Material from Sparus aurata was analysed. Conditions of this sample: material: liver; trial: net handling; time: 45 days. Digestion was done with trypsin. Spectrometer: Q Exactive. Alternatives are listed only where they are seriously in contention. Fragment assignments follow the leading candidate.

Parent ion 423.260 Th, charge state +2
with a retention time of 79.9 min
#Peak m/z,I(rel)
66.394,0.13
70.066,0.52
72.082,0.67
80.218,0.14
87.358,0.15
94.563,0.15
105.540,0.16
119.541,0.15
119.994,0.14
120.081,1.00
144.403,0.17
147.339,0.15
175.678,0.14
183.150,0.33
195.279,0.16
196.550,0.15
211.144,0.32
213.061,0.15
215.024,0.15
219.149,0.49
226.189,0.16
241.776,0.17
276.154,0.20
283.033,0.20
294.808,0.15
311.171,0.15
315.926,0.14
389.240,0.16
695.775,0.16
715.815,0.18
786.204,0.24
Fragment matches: -
Peptide: unidentified
Precursor neutral mass: 844.505 Da